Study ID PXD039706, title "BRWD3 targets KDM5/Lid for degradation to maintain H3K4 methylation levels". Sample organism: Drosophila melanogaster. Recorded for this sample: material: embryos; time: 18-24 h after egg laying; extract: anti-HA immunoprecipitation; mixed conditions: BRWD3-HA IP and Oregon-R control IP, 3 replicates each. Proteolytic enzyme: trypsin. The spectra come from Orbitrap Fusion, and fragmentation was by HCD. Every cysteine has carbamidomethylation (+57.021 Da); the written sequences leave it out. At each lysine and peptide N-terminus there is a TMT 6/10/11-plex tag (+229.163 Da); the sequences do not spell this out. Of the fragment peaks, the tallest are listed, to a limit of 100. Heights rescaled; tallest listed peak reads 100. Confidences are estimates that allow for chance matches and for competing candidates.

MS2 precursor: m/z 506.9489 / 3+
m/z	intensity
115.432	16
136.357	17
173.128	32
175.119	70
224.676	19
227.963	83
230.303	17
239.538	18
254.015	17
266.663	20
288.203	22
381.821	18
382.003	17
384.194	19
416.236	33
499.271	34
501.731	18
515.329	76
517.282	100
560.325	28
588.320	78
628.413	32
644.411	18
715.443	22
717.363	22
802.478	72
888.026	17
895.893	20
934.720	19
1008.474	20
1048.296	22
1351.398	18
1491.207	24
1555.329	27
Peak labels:
- 175.119: y1+ +R
- 288.203: y2+ +I
- 515.329: y4+ +NI
- 628.413: y5+ +L
- 715.443: y6+ +S
- 802.478: y7+ +S
- 416.236: b2+ +AD
- 517.282: b3+ +T
- 588.320: b4+ +A
- 717.363: b5+ +E
- 499.271: b3-H2O+
- 560.325: a4+
Putative peptide: ADTAESSLNIIR
Confidence in the match: 0.99
Other candidates: none found
Formula: C61[13C]4H112N17[15N]O23 | Precursor error: -0.2 ppm | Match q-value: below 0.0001 | From protein: Paramyosin, long form (Prm, P35415) | Position in protein: 840-851